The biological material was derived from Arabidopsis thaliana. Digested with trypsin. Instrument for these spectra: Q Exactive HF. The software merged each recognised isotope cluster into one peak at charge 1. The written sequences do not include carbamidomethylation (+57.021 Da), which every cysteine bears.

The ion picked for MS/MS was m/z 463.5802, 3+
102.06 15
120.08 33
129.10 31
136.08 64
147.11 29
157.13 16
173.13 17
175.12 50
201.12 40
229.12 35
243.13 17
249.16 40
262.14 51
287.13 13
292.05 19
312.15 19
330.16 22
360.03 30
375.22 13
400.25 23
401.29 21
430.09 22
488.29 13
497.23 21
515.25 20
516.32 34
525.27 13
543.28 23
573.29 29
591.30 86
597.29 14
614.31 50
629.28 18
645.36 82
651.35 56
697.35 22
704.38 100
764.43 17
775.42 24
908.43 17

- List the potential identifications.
  VEVTNAAIESLDK, confident

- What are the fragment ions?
  102.06 = imm E, 129.10 = y1-H2O, 147.11 = y1, 201.12 = a2, 229.12 = b2, 243.13 = IE internal, 262.14 = y2, 287.13 = TNA internal, 375.22 = y3, 525.27 = b5-H2O, 543.28 = b5, 573.29 = y5-H2O, 591.30 = y5, 597.29 = b6-NH3, 614.31 = b6, 704.38 = y6, 775.42 = y7

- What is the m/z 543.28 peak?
  m/z 543.28: b5, the first 5 residues (VEVTN), charge 1+.

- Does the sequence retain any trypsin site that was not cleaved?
  No missed sites.

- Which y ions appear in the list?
  y1, y2, y3, y5, y6 and y7.

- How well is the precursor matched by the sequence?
  Using the theoretical m/z of 463.5804, one obtains an error of -0.5 ppm.